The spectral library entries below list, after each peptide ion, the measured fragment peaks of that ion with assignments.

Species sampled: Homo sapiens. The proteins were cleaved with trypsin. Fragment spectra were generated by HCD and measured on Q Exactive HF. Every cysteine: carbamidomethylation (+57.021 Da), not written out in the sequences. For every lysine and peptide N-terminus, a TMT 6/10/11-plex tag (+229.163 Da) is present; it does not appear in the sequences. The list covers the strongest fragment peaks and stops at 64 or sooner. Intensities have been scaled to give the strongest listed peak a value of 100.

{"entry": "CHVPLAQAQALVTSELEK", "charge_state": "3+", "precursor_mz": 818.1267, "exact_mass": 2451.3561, "peak_mz": [110.072, 120.081, 136.076, 155.082, 172.108, 173.150, 175.119, 183.077, 183.149, 185.128, 200.103, 211.144, 230.170, 230.176, 248.181, 264.133, 266.150, 271.140, 282.181, 299.208, 310.151, 311.135, 313.187, 313.668, 328.161, 345.205, 362.194, 376.276, 390.201, 404.739, 410.240, 418.736, 454.255, 462.768, 481.277, 484.293, 498.303, 499.265, 504.287, 505.318, 518.284, 527.260, 529.299, 547.323, 553.803, 562.316, 598.334, 609.340, 617.832, 618.402, 626.328, 646.310, 653.350, 747.445, 774.451, 786.478, 834.477, 836.465, 907.503, 935.525, 990.506, 1034.594, 1106.598, 1147.677], "ab": [14, 6, 5, 3, 4, 4, 4, 5, 13, 6, 17, 11, 47, 7, 10, 3, 4, 7, 13, 4, 3, 4, 4, 14, 4, 4, 9, 40, 11, 7, 11, 20, 20, 11, 5, 3, 3, 7, 8, 23, 37, 50, 7, 4, 28, 11, 15, 5, 19, 20, 100, 4, 15, 9, 4, 4, 17, 12, 18, 26, 3, 12, 5, 6], "ann": ["Imm-H", "", "", "", "internal AQ-CO", "", "", "", "internal PL-CO", "internal LA", "internal AQ", "internal PL", "cleaved tag", "", "", "b2^2+", "", "internal AQA", "internal PLA", "", "", "", "internal LAQ", "b3^2+", "internal QAQ", "", "b4^2+", "y1", "b1", "", "internal PLAQ", "b5^2+", "b6^2+", "", "internal PLAQA", "", "", "a2", "", "y2", "b7^2+", "b2", "", "", "b8^2+", "", "a3", "internal PLAQAQ", "b9^2+", "y3", "b3", "", "b10^2+", "y4", "", "", "y5", "b5", "b6", "y6", "", "y7", "b8", "y8"]}
Confidence: very strong

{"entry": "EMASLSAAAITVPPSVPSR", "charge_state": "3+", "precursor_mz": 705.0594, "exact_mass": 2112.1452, "peak_mz": [110.072, 120.081, 136.076, 157.134, 159.092, 175.119, 183.113, 185.092, 197.129, 230.170, 230.177, 248.181, 268.166, 270.145, 282.145, 282.180, 342.177, 345.197, 353.219, 359.202, 372.202, 376.276, 381.214, 384.297, 393.233, 415.718, 424.723, 451.236, 455.334, 473.329, 490.253, 491.288, 505.318, 526.371, 534.331, 545.305, 561.291, 562.325, 592.330, 630.312, 642.356, 647.413, 648.323, 655.413, 671.435, 675.409, 721.399, 722.382, 723.368, 739.410, 742.445, 743.396, 761.406, 822.477, 830.428, 838.478, 848.439, 870.438, 893.514, 901.465, 919.476, 939.526, 990.513, 1061.551], "ab": [36, 57, 66, 9, 9, 18, 12, 9, 13, 81, 37, 36, 11, 10, 14, 18, 19, 8, 16, 15, 11, 43, 17, 30, 11, 70, 16, 35, 26, 12, 10, 11, 16, 24, 11, 10, 27, 38, 11, 22, 19, 9, 47, 14, 8, 55, 9, 12, 14, 100, 22, 9, 22, 34, 50, 12, 28, 13, 14, 13, 21, 22, 27, 13], "ann": ["", "", "", "", "", "y1", "", "", "", "cleaved tag", "", "", "", "", "internal PPS", "", "y3-NH3", "", "", "y3", "", "", "internal VPPS", "", "", "", "", "", "", "", "b2", "", "", "", "", "y5", "b3", "y11^2+", "", "b4-H2O", "y6", "", "b4", "", "", "", "y7-H2O", "y7-NH3", "", "y7", "", "b5-H2O", "b5", "", "b6-H2O", "y8", "b6", "", "", "b7-H2O", "b7", "y9", "b8", "b9"]}
Confidence: very strong